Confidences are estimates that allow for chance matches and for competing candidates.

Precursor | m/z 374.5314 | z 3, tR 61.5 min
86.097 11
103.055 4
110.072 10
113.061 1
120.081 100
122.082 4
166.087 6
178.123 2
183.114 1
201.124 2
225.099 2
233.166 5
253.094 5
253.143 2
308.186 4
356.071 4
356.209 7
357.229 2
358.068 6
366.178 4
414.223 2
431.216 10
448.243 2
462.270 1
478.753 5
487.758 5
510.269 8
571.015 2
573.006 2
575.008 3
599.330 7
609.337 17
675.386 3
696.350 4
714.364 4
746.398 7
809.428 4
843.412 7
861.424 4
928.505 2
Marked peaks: y1 +F = 166.087 | y4 +RTS = 510.269 | y5 +V = 609.337 | y6 +H = 746.398 | y7 +D = 861.424 | y7²⁺ = 431.216 | y8²⁺ +L = 487.758 | b8²⁺ = 478.753 | y7-H2O = 843.412 | a2 = 233.166 | int. DH-CO = 225.099 | int. DH = 253.094 | int. VRT = 357.229 | int. LDH = 366.178 | imm(L/I) = 86.097 | imm(H) = 110.072 | imm(F) = 120.081
Ranked matches: {"FLDHVRTSF": "99%"}
Elemental formula: C52H76N14O14
Calculated mass: 1120.5665 Da
Bonds covered: 6 of 8
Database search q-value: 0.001
Protein: Unconventional myosin-Ic (MYO1C, O00159)
Position in protein: 808-816

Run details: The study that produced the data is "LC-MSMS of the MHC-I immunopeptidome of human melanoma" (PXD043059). In terms of species, the sample is from Homo sapiens. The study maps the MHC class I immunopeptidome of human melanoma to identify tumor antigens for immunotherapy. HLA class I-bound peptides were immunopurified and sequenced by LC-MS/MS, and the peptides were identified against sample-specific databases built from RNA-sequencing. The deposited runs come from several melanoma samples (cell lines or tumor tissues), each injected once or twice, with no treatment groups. Conditions of this sample: extract: MHC class I immunoprecipitated peptides. The experiment did not involve protease digestion of the sample. The data come from orbitrap.